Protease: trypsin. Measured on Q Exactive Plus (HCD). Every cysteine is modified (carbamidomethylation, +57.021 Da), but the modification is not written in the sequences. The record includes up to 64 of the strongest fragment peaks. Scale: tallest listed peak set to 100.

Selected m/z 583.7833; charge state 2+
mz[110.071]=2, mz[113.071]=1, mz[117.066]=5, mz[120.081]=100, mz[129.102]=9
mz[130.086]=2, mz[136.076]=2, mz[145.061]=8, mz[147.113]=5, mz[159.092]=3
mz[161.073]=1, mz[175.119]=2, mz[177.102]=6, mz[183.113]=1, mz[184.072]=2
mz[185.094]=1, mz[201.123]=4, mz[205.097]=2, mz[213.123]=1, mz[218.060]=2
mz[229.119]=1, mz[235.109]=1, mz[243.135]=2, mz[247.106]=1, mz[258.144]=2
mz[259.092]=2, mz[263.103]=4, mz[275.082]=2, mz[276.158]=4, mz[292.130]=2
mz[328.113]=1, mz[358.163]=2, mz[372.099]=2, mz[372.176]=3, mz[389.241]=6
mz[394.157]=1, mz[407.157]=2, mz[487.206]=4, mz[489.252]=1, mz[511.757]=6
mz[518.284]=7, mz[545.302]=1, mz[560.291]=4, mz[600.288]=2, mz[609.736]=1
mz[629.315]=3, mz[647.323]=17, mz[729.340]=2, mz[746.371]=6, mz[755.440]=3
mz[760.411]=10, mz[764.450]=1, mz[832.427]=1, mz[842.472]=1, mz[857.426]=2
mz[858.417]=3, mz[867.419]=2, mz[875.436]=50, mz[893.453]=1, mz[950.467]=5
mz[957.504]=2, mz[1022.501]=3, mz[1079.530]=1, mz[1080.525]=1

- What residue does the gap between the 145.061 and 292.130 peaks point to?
  The observed gap, 147.069, agrees with the residue mass of phenylalanine (F), 147.068.

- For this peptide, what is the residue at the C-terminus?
  The residue is lysine (K).

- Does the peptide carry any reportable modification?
  Yes, it is modified: deamidation on N4.

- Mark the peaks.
  147.11 [y1+], 276.16 [y2+], 389.24 [y3+], 518.28 [y4+], 647.32 [y5+], 760.41 [y6+], 875.44 [y7+], 1022.50 [y8+], 511.76 [y8++], 1079.53 [y9+], 145.06 [b2+], 292.13 [b3+], 407.16 [b4+], 129.10 [y1-H2O+], 130.09 [y1-NH3+], 258.14 [y2-H2O+], 629.32 [y5-H2O+], 857.43 [y7-H2O+], 858.42 [y7-NH3+], 117.07 [a2+], 177.10 [internal GF-CO], 201.12 [internal N(+0.98)L-CO], 205.10 [internal GF], 229.12 [internal N(+0.98)L], 235.11 [internal FN(+0.98)-CO], 243.14 [internal LE], 259.09 [internal EE], 263.10 [internal FN(+0.98)], 358.16 [internal N(+0.98)LE], 372.18 [internal LEE], 487.21 [internal N(+0.98)LEE], 120.08 [immonium F], 1080.53 [y9+ isotope]

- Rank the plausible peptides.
  SGFN(+0.98)LEELEK [almost certain, 99%]